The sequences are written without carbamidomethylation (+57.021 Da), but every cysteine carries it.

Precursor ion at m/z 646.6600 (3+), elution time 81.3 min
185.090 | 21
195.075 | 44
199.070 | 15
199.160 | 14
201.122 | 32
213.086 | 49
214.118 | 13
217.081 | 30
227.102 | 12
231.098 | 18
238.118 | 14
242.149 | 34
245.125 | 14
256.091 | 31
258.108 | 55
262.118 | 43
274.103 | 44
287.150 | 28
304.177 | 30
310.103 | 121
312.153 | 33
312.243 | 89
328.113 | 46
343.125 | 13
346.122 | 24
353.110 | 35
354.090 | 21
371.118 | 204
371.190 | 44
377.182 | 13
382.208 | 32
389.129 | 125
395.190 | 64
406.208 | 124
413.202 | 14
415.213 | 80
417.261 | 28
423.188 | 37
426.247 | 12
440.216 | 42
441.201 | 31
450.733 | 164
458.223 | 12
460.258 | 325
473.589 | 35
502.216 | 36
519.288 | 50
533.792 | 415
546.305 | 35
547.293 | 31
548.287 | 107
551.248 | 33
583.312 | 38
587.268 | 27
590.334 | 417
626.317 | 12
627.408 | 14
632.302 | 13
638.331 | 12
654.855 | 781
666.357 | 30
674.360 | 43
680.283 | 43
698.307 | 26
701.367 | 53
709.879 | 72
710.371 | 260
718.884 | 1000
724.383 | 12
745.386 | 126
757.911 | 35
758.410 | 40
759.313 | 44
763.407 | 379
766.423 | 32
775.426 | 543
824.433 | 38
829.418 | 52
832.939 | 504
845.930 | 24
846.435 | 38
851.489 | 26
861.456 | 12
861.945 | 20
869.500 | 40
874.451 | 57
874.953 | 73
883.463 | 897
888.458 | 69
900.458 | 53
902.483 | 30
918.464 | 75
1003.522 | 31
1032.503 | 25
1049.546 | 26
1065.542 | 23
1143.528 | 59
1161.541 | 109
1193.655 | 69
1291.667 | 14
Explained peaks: 718.884 y12++, 883.463 y15++, 654.855 y11++, 775.426 y13++, 832.939 y14++, 590.334 y10++, 533.792 y9++, 763.407 y7+, 460.258 y8++, 710.371 y12-NH3++, 371.118 b3-H2O+, 389.129 b3+, 874.953 y15-NH3++, 709.879 y12-H2O++, 874.451 y15-H2O++, 258.108 internal QE, 519.288 y5+, 371.190 internal LQE, 759.313 b6+, 274.103 b2+, 824.433 y14-NH3++, 502.216 b4+, 546.305 internal ELFR, 242.149 internal LQ, 382.208 y7++, 766.423 y13-H2O++, 201.122 internal SI, 256.091 b2-H2O+, 666.357 y6+, 304.177 internal FR, 217.081 internal TD, 902.483 y8-NH3+, 417.261 internal LFR, 1049.546 y9-NH3+, 199.070 internal TD-H2O, 1291.667 y11-NH3+, 245.125 y2-NH3+, 458.223 internal TDLQ
Matches: {"(+43.01)-ETDLQELFRPFGSISR": "99%"}
Modifications: carbamylation on the N-terminus | Elemental formula: C85H132N24O28 | Precursor mass error: -3.2 ppm | Protein's organism: Homo sapiens | Observed mass: 1936.958 Da | Order taken from the database: G12-R16

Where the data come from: The sample under study is from Homo sapiens. Sample conditions: strain: BT-474; material: cultured breast cancer cells; extract: full proteome, hydrophilic strong anion exchange fractionation; fraction: 11. The digestion used trypsin. Frag. method: HCD.